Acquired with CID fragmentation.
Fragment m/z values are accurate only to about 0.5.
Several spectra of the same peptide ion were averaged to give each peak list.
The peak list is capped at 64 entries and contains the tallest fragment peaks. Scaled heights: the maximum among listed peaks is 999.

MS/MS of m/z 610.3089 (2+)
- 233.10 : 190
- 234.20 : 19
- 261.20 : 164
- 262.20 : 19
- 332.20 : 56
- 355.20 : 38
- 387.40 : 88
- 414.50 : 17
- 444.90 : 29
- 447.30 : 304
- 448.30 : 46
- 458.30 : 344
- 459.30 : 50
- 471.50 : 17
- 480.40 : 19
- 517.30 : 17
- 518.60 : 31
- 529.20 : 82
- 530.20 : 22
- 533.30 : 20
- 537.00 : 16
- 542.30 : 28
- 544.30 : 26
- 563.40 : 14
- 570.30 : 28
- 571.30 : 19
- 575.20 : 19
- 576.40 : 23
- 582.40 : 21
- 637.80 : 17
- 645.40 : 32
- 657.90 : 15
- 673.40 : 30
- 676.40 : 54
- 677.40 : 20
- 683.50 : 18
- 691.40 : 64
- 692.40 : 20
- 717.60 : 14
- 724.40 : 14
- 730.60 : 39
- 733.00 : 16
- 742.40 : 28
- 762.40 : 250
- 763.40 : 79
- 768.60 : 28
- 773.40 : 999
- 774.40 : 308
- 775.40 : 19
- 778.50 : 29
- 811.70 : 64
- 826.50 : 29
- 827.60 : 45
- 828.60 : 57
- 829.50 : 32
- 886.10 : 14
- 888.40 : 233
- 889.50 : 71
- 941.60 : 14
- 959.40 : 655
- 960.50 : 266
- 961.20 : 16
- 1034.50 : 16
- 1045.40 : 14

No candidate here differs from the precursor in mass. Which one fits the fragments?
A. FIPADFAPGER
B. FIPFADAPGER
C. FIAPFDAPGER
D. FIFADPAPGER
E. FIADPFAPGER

FIADPFAPGER, listed as E. In terms of matched b and y ions, the counts are 11 for A, 10 for B, 13 for C, 9 for D and 17 for E.

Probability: 99%
Ion assignments: 233.10 a2, 261.20 b2, 332.20 b3, 387.40 y7++, 444.90 y8++, 447.30 b4, 448.30 b4 13C, 458.30 y4, 459.30 y4 13C, 529.20 y5, 530.20 y5 13C, 544.30 b5, 673.40 b6-H2O, 676.40 y6, 677.40 y6 13C, 691.40 b6, 692.40 b6 13C, 762.40 b7, 763.40 b7 13C, 773.40 y7, 774.40 y7 13C, 888.40 y8, 889.50 y8 13C, 959.40 y9, 960.50 y9 13C